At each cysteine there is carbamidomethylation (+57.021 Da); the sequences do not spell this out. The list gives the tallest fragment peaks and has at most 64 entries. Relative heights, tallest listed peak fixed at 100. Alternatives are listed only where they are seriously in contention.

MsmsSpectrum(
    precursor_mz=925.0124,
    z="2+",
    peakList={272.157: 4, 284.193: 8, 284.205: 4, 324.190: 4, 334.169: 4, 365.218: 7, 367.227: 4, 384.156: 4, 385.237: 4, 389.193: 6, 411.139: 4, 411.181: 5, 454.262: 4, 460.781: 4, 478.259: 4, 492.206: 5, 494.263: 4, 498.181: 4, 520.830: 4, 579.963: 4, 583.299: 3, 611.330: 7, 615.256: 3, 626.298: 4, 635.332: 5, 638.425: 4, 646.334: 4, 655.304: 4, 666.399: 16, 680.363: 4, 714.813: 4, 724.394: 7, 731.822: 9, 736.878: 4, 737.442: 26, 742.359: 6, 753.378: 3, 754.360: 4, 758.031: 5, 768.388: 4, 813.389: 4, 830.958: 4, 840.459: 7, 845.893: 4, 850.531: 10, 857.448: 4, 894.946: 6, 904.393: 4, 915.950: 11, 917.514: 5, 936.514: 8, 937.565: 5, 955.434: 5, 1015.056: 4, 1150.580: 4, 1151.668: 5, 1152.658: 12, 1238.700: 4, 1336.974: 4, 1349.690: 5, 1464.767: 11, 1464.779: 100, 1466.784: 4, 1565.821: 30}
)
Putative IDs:
  GLLTPESDVSIAHVLAAR [99%]
PTMs: none
Elemental formula: C81H137N23O26
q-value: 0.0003
From protein: Family with sequence similarity 98, member C (Fam98c, E9PYD1)
Organism: Mus musculus
Stretches of unproven order: G1-L3, P5-E6, H13-R18
Annotation:
mz,ion
284.193,b(3)
367.227,b(4)-H2O
611.330,b(6)
666.399,y(6)
680.363,b(7)-H2O
724.394,y(14)-NH3²⁺
737.442,y(7)
813.389,b(8)
830.958,y(16)-H2O²⁺
850.531,y(8)
937.565,y(9)
1151.668,y(11)
1238.700,y(12)
1464.779,y(14)
1565.821,y(15)

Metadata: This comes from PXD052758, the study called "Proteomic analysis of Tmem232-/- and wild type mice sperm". organism=Mus musculus. The sample: material: sperm from caudal epididymis; time: 8 weeks old; multiplexed genotypes: Tmem232 knockout and wild type. Cleavage enzyme: trypsin. Tandem mass spectra were obtained on timsTOF Pro. Where isotope peaks gave a fragment's charge, it was converted to its singly charged m/z.